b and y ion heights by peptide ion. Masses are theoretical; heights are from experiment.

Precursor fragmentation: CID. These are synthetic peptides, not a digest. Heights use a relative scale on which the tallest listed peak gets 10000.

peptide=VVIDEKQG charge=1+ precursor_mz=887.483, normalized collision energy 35
332.193 -- 600 = y(3)
427.255 -- 500 = b(4)
461.235 -- 1300 = y(4)
556.298 -- 3000 = b(5)
576.262 -- 1200 = y(5)
684.393 -- 3899 = b(6)
689.346 -- 1600 = y(6)
788.415 -- 2700 = y(7)
812.451 -- 10000 = b(7)

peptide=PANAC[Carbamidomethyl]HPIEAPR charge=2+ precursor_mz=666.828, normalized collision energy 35
272.172 -- 800 = y(2)
283.140 -- 1000 = b(3)
326.137 -- 300 = b(6)²⁺
341.698 -- 200 = y(6)²⁺
343.209 -- 2500 = y(3)
354.177 -- 700 = b(4)
410.227 -- 300 = y(7)²⁺
472.251 -- 1100 = y(4)
490.243 -- 300 = y(8)²⁺
495.727 -- 100 = b(9)²⁺
514.208 -- 800 = b(5)
525.761 -- 400 = y(9)²⁺
531.245 -- 200 = b(10)²⁺
582.783 -- 3501 = y(10)²⁺
585.336 -- 500 = y(5)
618.301 -- 1400 = y(11)²⁺
651.267 -- 4900 = b(6)
682.388 -- 10000 = y(6)
748.320 -- 300 = b(7)
819.447 -- 5400 = y(7)
861.404 -- 900 = b(8)
979.478 -- 3101 = y(8)
990.446 -- 3101 = b(9)
1050.515 -- 1400 = y(9)
1061.483 -- 1400 = b(10)
1158.536 -- 100 = b(11)
1164.558 -- 400 = y(10)

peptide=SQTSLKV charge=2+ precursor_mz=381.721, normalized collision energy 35
118.086 -- 769 = y(1)
216.098 -- 5576 = b(2)
246.181 -- 769 = y(2)
317.146 -- 769 = b(3)
323.182 -- 1923 = b(6)²⁺
338.205 -- 192 = y(6)²⁺
359.265 -- 769 = y(3)
446.297 -- 1538 = y(4)
517.262 -- 1538 = b(5)
547.345 -- 10000 = y(5)
645.357 -- 2307 = b(6)

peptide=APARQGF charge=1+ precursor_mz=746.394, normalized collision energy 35
240.134 -- 823 = b(3)
351.166 -- 1765 = y(3)
396.235 -- 10000 = b(4)
507.267 -- 9292 = y(4)
524.294 -- 2235 = b(5)
578.305 -- 3293 = y(5)
581.315 -- 3176 = b(6)
675.357 -- 1177 = y(6)

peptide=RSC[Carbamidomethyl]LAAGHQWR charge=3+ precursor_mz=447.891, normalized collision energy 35
175.119 -- 1154 = y(1)
245.132 -- 1154 = y(3)²⁺
259.131 -- 769 = b(4)²⁺
294.650 -- 2307 = b(5)²⁺
313.662 -- 8076 = y(4)²⁺
330.168 -- 769 = b(6)²⁺
342.172 -- 4231 = y(5)²⁺
361.198 -- 3845 = y(2)
377.691 -- 5000 = y(6)²⁺
404.171 -- 5386 = b(3)
413.209 -- 7690 = y(7)²⁺
427.208 -- 6924 = b(8)²⁺
489.257 -- 10000 = y(3)
491.238 -- 5386 = b(9)²⁺
517.255 -- 5771 = b(4)
584.277 -- 1538 = b(10)²⁺
588.292 -- 5771 = b(5)
593.283 -- 1154 = y(10)²⁺
626.316 -- 3462 = y(4)
659.329 -- 3076 = b(6)
683.337 -- 5386 = y(5)
716.351 -- 6538 = b(7)
754.374 -- 4614 = y(6)
825.411 -- 769 = y(7)
853.410 -- 385 = b(8)

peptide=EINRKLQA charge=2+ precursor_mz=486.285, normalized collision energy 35
218.114 -- 900 = y(2)
243.134 -- 1300 = b(2)
331.198 -- 500 = y(3)
357.177 -- 600 = b(3)
365.222 -- 10000 = y(6)²⁺
377.732 -- 700 = b(6)²⁺
421.764 -- 200 = y(7)²⁺
441.761 -- 3899 = b(7)²⁺
459.293 -- 600 = y(4)
513.278 -- 700 = b(4)
615.394 -- 300 = y(5)
641.373 -- 2300 = b(5)
729.437 -- 1700 = y(6)
754.457 -- 3401 = b(6)

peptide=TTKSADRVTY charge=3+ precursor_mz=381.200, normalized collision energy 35
166.102 -- 200 = b(3)²⁺
182.081 -- 5698 = y(1)
203.103 -- 1100 = b(2)
245.137 -- 200 = b(5)²⁺
283.129 -- 1100 = y(2)
302.650 -- 300 = b(6)²⁺
327.166 -- 300 = y(5)²⁺
430.235 -- 2000 = b(8)²⁺
470.248 -- 5000 = y(8)²⁺
480.759 -- 10000 = b(9)²⁺
489.267 -- 600 = b(5)
520.772 -- 3899 = y(9)²⁺
538.298 -- 400 = y(4)
653.325 -- 300 = y(5)
811.394 -- 100 = y(7)

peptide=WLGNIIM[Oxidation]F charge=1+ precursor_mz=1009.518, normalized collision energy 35
313.122 -- 1471 = y(2)
426.206 -- 3530 = y(3)
471.235 -- 3235 = b(4)
539.290 -- 5146 = y(4)
584.319 -- 7646 = b(5)
653.333 -- 3381 = y(5)
697.403 -- 10000 = b(6)
710.354 -- 2942 = y(6)
823.438 -- 8384 = y(7)
844.439 -- 6616 = b(7)

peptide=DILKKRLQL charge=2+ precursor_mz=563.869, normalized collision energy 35
229.118 -- 2300 = b(2)
260.160 -- 200 = y(2)
342.202 -- 700 = b(3)
373.245 -- 100 = y(3)
393.271 -- 3501 = y(6)²⁺
434.292 -- 300 = b(7)²⁺
449.813 -- 10000 = y(7)²⁺
470.297 -- 100 = b(4)
498.322 -- 4900 = b(8)²⁺
506.355 -- 8999 = y(8)²⁺
529.346 -- 3000 = y(4)
598.392 -- 300 = b(5)
657.441 -- 9600 = y(5)
754.493 -- 700 = b(6)
785.536 -- 4700 = y(6)
867.577 -- 900 = b(7)
898.620 -- 1700 = y(7)

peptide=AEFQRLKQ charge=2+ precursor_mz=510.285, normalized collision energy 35
147.076 -- 1091 = y(1)
201.087 -- 2000 = b(2)
275.171 -- 909 = y(2)
336.711 -- 364 = y(5)²⁺
348.155 -- 364 = b(3)
388.255 -- 1091 = y(3)
410.245 -- 10000 = y(6)²⁺
437.251 -- 1637 = b(7)²⁺
474.767 -- 2910 = y(7)²⁺
544.357 -- 1455 = y(4)
632.315 -- 1637 = b(5)
672.415 -- 1455 = y(5)
745.399 -- 3274 = b(6)
819.484 -- 3091 = y(6)
873.494 -- 8911 = b(7)

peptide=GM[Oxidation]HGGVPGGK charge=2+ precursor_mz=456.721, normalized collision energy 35
204.134 -- 100 = y(2)
205.064 -- 300 = b(2)
261.156 -- 300 = y(3)
278.121 -- 300 = b(6)²⁺
342.123 -- 600 = b(3)
355.158 -- 10000 = b(8)²⁺
358.208 -- 3601 = y(4)
399.145 -- 500 = b(4)
428.211 -- 400 = y(9)²⁺
514.298 -- 700 = y(6)
555.234 -- 2800 = b(6)
571.320 -- 3000 = y(7)
708.379 -- 2300 = y(8)
709.309 -- 800 = b(8)
766.330 -- 200 = b(9)

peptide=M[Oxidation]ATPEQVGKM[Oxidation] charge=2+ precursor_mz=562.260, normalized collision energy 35
166.053 -- 400 = y(1)
219.080 -- 4099 = b(2)
294.148 -- 400 = y(2)
320.127 -- 2300 = b(3)
351.170 -- 4600 = y(3)
402.700 -- 600 = y(7)²⁺
450.238 -- 1600 = y(4)
453.223 -- 1200 = y(8)²⁺
479.737 -- 200 = b(9)²⁺
488.742 -- 300 = y(9)²⁺
546.223 -- 900 = b(5)
578.297 -- 700 = y(5)
674.281 -- 900 = b(6)
707.339 -- 200 = y(6)
773.350 -- 2600 = b(7)
804.392 -- 10000 = y(7)
830.371 -- 400 = b(8)
905.440 -- 2200 = y(8)
958.466 -- 1400 = b(9)
976.477 -- 300 = y(9)

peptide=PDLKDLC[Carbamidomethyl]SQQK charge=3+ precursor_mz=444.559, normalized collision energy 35
147.113 -- 500 = y(1)
213.087 -- 1600 = b(2)
227.637 -- 200 = b(4)²⁺
245.635 -- 200 = y(4)²⁺
275.171 -- 300 = y(2)
285.150 -- 600 = b(5)²⁺
326.171 -- 1200 = b(3)
341.692 -- 2200 = b(6)²⁺
382.192 -- 900 = y(6)²⁺
403.230 -- 300 = y(3)
421.707 -- 800 = b(7)²⁺
454.266 -- 500 = b(4)
465.223 -- 400 = b(8)²⁺
490.262 -- 5601 = y(4)
503.753 -- 2500 = y(8)²⁺
529.253 -- 900 = b(9)²⁺
560.295 -- 7300 = y(9)²⁺
569.293 -- 800 = b(5)
593.282 -- 1400 = b(10)²⁺
617.808 -- 10000 = y(10)²⁺
650.293 -- 2600 = y(5)
682.377 -- 900 = b(6)
763.377 -- 700 = y(6)
842.408 -- 300 = b(7)
878.404 -- 1400 = y(7)
929.440 -- 100 = b(8)
1057.498 -- 200 = b(9)

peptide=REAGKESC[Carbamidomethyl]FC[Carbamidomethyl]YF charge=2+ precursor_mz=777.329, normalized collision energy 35
286.151 -- 1578 = b(2)
329.150 -- 1578 = y(2)
357.188 -- 1473 = b(3)
379.693 -- 632 = b(7)²⁺
414.210 -- 1578 = b(4)
459.709 -- 526 = b(8)²⁺
489.180 -- 1685 = y(3)
533.243 -- 947 = b(9)²⁺
542.305 -- 5894 = b(5)
599.239 -- 2000 = y(9)²⁺
613.258 -- 3789 = b(10)²⁺
636.249 -- 842 = y(4)
671.347 -- 6738 = b(6)
694.790 -- 10000 = b(11)²⁺
758.379 -- 1685 = b(7)
796.279 -- 211 = y(5)
883.311 -- 842 = y(6)
918.410 -- 1473 = b(8)
1012.354 -- 526 = y(7)
1065.478 -- 5366 = b(9)
1140.449 -- 316 = y(8)
1197.470 -- 632 = y(9)
1225.509 -- 737 = b(10)
1268.507 -- 526 = y(10)
1397.550 -- 316 = y(11)